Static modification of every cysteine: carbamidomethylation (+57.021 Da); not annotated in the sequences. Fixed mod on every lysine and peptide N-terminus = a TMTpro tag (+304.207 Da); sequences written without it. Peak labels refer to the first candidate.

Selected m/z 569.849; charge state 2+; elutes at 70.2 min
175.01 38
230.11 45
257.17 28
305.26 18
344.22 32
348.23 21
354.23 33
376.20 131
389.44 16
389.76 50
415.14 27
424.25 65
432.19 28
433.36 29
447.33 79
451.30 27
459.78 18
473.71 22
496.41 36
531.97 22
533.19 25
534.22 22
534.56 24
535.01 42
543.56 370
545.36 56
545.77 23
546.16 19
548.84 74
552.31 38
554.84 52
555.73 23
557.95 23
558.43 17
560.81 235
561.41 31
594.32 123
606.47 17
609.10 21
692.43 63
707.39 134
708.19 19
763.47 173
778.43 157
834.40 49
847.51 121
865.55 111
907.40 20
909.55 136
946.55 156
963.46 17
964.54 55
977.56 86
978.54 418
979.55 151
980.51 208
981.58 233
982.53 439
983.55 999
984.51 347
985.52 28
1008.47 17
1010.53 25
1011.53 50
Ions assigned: 175.01 -> y1 +R, 432.19 -> y4 +ASV, 545.36 -> y5 +L, 692.43 -> y6 +F, 763.47 -> y7 +A, 376.20 -> b1 +A, 447.33 -> b2 +A, 594.32 -> b3 +F, 707.39 -> b4 +L, 778.43 -> b5 +A, 865.55 -> b6 +S, 964.54 -> b7 +V, 257.17 -> y2-NH3, 344.22 -> y3-NH3, 415.14 -> y4-NH3, 847.51 -> b6-H2O, 946.55 -> b7-H2O, 348.23 -> a1, 560.81 -> p-H2O^2, 708.19 -> b4 iso1
Putative IDs:
1. AAFLASVR	99%
Calculated monoisotopic mass: 1137.6831 Da
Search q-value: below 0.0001
Source protein: Histidine N-alpha-methyltransferase (egtD, A0A291QLZ0)
Residues: 171-178
Precursor neutral mass: 1137.683 Da
Order not shown by the fragments: none

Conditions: The sample was taken from Streptomyces formicae. The sample: material: whole-cell biomass; medium: SFM agar; time: 5 days growth. The digest was prepared with trypsin. The measurements used Orbitrap Eclipse as the mass spectrometer and CID for fragmentation. Fragment m/z values are accurate only to about 0.5.